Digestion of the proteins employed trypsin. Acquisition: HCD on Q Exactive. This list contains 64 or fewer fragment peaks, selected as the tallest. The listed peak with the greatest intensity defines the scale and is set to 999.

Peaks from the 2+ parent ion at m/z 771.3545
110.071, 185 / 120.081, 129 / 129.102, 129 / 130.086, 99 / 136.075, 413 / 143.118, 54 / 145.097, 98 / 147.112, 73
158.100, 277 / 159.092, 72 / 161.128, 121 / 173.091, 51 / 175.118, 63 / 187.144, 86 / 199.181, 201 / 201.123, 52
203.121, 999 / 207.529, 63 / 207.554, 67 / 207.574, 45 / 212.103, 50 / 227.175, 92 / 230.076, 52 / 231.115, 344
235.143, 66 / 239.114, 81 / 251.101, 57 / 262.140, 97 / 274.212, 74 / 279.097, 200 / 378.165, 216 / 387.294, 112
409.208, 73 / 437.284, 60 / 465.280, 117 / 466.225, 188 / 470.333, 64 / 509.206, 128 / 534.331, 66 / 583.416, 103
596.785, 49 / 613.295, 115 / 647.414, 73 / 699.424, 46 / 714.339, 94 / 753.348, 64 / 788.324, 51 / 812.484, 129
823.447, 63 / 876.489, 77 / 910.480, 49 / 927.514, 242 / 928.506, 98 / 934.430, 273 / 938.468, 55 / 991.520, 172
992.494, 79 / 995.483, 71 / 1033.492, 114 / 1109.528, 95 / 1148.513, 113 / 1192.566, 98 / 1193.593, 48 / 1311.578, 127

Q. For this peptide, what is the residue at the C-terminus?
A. K = lysine.

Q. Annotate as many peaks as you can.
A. y(1) (147.112) | y(2) (262.140) | y(3) (409.208) | y(4) (466.225) | y(5) (613.295) | y(6) (714.339) | y(8) (934.430) | y(9) (1033.492) | y(10) (1148.513) | y(11) (1311.578) | b(2) (231.115) | b(4) (509.206) | y(1)-H2O (129.102) | y(1)-NH3 (130.086) | y(7)-H2O (753.348) | a(2) (203.121) | int. YD-CO (251.101) | int. YD (279.097) | int. VYD (378.165) | imm F (120.081) | imm Y (136.075)

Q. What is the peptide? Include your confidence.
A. MVYDVYGTFGFDK
Assignment confidence: very high
Not ruled out: -

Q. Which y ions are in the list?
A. y1, y2, y3, y4, y5, y6, y8, y9, y10 and y11.

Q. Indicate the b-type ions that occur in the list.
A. b2 and b4.